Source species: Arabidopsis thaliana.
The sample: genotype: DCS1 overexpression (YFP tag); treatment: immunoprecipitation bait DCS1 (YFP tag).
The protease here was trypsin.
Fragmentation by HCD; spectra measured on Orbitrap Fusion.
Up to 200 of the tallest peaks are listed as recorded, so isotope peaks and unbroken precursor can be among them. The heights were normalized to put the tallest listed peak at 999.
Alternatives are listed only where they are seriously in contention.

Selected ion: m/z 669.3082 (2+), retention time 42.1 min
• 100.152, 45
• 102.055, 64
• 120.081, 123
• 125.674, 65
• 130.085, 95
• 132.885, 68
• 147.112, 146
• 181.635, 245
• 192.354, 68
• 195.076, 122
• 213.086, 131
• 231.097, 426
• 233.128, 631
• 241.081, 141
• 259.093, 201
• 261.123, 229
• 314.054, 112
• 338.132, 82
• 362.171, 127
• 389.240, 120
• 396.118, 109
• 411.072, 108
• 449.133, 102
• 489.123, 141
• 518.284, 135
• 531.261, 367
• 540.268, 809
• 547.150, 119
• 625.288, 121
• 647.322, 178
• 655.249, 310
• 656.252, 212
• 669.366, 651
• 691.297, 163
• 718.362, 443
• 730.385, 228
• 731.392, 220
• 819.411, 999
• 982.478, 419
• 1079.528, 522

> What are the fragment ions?
y1 +K 147.112, y3 +IE 389.240, y4 +E 518.284, y5 +E 647.322, y6 +A 718.362, y7 +T 819.411, y8 +Y 982.478, y9 +P 1079.528, y9++ 540.268, b2 +EE 259.093, b6 691.297, y1-NH3 130.085, y9-H2O++ 531.261, b2-H2O 241.081, b3-H2O 338.132, a1 102.055, a2 231.097, PY-CO internal 233.128, PY internal 261.123, PYT internal 362.171

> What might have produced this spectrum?
#1 EEPYTAEEIEK	0.99

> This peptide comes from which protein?
Galactokinase (GAL1, Q9SEE5), residues 323 to 333 (other genes whose proteins hold it: 2).